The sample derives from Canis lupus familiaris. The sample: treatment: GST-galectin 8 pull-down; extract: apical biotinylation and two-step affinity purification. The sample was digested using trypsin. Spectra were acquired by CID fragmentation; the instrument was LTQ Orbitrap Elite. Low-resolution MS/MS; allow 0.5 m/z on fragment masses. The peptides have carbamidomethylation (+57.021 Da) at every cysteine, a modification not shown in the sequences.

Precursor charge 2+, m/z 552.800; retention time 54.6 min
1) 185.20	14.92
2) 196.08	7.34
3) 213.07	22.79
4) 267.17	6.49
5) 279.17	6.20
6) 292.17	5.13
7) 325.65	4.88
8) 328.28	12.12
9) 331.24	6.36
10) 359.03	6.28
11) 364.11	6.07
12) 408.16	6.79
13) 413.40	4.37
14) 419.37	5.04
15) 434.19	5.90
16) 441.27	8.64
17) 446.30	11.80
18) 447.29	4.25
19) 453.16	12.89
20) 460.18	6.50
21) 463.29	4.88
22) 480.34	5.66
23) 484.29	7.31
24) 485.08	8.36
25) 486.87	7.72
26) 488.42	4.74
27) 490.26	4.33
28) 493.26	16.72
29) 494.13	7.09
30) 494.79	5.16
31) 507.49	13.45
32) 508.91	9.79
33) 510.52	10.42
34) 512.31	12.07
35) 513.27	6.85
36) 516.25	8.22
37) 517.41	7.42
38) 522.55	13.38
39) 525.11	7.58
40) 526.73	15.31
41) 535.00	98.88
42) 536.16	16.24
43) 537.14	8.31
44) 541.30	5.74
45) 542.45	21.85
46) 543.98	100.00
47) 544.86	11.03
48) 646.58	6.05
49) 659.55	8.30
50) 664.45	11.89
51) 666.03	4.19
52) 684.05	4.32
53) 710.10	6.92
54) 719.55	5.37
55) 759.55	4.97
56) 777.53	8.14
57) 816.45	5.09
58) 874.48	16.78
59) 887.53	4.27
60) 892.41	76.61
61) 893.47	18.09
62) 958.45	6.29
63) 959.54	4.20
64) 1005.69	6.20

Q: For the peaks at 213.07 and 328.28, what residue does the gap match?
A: The peaks are 115.21 apart, matching aspartate (D) with residue mass 115.03.

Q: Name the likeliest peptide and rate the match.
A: VIDLW(diox)DLAK 0.90

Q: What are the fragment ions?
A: a2 = 185.20, b2 = 213.07, b3 = 328.28, y3 = 331.24, b4 = 441.27, y4 = 446.30, y4 isotope = 447.29, precursor-H2O++ = 543.98, b5 = 659.55, y5 = 664.45, y6-H2O = 759.55, y6 = 777.53, y7-H2O = 874.48, b7 = 887.53, y7 = 892.41, y7 isotope = 893.47, b8 = 958.45, b8 isotope = 959.54, y8 = 1005.69